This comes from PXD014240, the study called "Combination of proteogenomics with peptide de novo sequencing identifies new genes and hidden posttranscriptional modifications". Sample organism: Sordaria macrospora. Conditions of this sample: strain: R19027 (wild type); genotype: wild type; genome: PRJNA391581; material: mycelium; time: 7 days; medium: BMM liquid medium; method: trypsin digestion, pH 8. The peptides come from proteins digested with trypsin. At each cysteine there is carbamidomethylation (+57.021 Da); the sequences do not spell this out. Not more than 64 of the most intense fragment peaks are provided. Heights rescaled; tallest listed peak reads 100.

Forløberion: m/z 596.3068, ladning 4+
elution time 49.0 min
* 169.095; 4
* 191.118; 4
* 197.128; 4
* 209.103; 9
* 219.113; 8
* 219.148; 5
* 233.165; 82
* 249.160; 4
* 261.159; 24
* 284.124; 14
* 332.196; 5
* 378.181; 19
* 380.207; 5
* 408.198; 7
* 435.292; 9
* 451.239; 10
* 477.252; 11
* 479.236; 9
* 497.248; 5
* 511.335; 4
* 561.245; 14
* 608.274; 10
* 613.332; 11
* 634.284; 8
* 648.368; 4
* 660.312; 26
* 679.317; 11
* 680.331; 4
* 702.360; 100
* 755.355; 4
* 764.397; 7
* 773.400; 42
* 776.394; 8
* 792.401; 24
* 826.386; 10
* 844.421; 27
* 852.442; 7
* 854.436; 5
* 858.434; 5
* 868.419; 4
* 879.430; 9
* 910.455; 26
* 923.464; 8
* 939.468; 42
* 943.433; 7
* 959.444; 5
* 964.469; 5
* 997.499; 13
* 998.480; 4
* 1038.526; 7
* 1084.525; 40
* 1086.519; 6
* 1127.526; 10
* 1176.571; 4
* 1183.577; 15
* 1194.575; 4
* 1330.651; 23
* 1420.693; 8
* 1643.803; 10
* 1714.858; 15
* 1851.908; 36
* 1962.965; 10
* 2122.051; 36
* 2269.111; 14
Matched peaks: 378.181 = y3 | 477.252 = y4 | 702.360 = y6 | 773.400 = y7 | 910.455 = y8 | 997.499 = y9 | 1084.525 = y10 | 1183.577 = y11 | 1330.651 = y12 | 1643.803 = y15 | 1714.858 = y16 | 1851.908 = y17 | 2122.051 = y20 | 2269.111 = y21 | 261.159 = b2 | 332.196 = b3 | 868.419 = b8 | 939.468 = b9 | 1962.965 = y18-17 | 233.165 = a2 | 191.118 = internal FA-28 | 209.103 = internal HA | 219.113 = internal FA | 408.198 = internal AAQH
Candidate: LFAAQHAEAIFVSSHAPQVCAK [firm, 99%]
Modified residues: only the fixed ones
Calculated mass: 2381.1950 Da
Explained intensity: 64%
Backbone bonds with an ion: 17 of 21
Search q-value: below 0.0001
Protein: Luciferase-like domain-containing protein (SMACR_08553, A0A8S9A1G6)
Residues: 249-270
Precursor neutral mass: 2381.198 Da